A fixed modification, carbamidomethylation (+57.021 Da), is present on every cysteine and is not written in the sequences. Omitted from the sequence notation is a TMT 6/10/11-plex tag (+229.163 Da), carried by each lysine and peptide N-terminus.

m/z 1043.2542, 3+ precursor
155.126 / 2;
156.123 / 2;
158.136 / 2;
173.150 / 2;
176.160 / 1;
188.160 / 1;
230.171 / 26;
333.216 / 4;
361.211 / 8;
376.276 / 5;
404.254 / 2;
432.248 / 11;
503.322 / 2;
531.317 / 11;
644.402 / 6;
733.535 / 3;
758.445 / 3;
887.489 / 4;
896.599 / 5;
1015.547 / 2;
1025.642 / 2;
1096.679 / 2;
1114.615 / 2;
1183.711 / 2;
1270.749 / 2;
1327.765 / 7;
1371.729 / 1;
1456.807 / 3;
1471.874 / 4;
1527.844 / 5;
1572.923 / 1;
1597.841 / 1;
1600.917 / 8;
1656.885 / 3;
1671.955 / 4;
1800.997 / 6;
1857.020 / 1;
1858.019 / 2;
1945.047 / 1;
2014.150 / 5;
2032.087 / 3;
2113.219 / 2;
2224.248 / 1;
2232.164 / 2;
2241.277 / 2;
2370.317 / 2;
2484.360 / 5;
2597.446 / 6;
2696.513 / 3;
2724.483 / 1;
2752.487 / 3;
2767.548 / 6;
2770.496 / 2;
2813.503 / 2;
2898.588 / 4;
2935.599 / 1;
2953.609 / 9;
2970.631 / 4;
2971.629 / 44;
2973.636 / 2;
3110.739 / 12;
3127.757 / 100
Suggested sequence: MAVLNEQVKEAEGSSAEYKK - 99%
Mods: only the fixed ones
Chemical formula: C126[13C]16H235N29[15N]4O42S
Explained intensity: 75%
Protein match: Nuclear autoantigenic sperm protein (NASP, P49321)
Position in protein: 618-637
Residues whose order the peaks leave open: none
Explained peaks: 230.17 -> tag ion, 333.22 -> a1, 361.21 -> b1, 376.28 -> y1, 404.25 -> a2, 432.25 -> b2, 503.32 -> a3, 531.32 -> b3, 644.40 -> b4, 733.54 -> y2, 758.45 -> b5, 887.49 -> b6, 896.60 -> y3, 1015.55 -> b7, 1025.64 -> y4, 1096.68 -> y5, 1114.62 -> b8, 1183.71 -> y6, 1270.75 -> y7, 1327.77 -> y8, 1456.81 -> y9, 1471.87 -> b9, 1527.84 -> y10, 1572.92 -> a10, 1600.92 -> b10, 1656.89 -> y11, 1671.96 -> b11, 1801.00 -> b12, 1858.02 -> b13, 1945.05 -> b14, 2014.15 -> y12, 2032.09 -> b15, 2113.22 -> y13, 2224.25 -> y14-NH3, 2232.16 -> b17, 2241.28 -> y14, 2370.32 -> y15, 2484.36 -> y16, 2597.45 -> y17, 2696.51 -> y18, 2724.48 -> a19, 2752.49 -> b19, 2767.55 -> y19, 3127.76 -> parent

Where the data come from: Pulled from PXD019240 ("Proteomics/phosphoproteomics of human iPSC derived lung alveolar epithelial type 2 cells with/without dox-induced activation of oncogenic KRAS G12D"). The specimen is from Homo sapiens. The sample: strain: iPSC line with NKX2-1 GFP and SFTPC tdTomato reporters; material: iPSC-derived alveolar epithelial type 2 cells; genotype: doxycycline-inducible KRAS G12D in AAVS1; extract: whole proteome; tmt mix: doxycycline vs vehicle. Protease used: trypsin. Measurements were performed with Q Exactive HF-X as the instrument. These are deconvoluted peaks, so an ion of higher charge, the precursor included, can appear at its 1+ m/z.